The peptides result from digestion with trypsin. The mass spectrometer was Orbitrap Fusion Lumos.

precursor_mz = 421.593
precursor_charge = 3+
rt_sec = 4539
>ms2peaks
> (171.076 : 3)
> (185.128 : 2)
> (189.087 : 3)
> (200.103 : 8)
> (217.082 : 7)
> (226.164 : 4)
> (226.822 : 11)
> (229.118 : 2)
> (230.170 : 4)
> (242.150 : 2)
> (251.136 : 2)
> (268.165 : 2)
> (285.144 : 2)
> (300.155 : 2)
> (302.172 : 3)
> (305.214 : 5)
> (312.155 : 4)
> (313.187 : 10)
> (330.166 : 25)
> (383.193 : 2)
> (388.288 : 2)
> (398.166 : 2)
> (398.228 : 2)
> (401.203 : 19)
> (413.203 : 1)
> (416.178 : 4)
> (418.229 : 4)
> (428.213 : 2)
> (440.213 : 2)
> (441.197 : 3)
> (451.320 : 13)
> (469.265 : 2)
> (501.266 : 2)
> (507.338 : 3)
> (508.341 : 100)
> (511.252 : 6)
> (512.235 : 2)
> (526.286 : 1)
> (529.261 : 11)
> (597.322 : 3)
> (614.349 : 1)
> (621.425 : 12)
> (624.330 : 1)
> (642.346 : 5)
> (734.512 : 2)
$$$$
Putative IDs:
* TDIAQLLGK(tmtpro) (confidence 99%)
Chemical formula: C50[13C]7H100N12[15N]2O17
Calculated mass: 1261.7566 Da
Intensity explained: 83%
Backbone bonds with an ion: 7 of 8
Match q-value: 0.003
Neutral mass: 1261.757 Da
Fragment ions: 185.128 [int(IA)]; 189.087 [a2]; 200.103 [int(AQ)]; 217.082 [b2]; 226.164 [y1++]; 229.118 [int(DI)]; 242.150 [int(QL)]; 300.155 [int(DIA)]; 302.172 [a3]; 305.214 [whole tag]; 312.155 [b3-H2O]; 313.187 [int(IAQ)]; 330.166 [b3]; 383.193 [b4-H2O]; 401.203 [b4]; 428.213 [int(DIAQ)]; 451.320 [y1]; 501.266 [a5]; 508.341 [y2]; 511.252 [b5-H2O]; 512.235 [b5-NH3]; 529.261 [b5]; 614.349 [a6]; 621.425 [y3]; 624.330 [b6-H2O]; 642.346 [b6]; 734.512 [y4]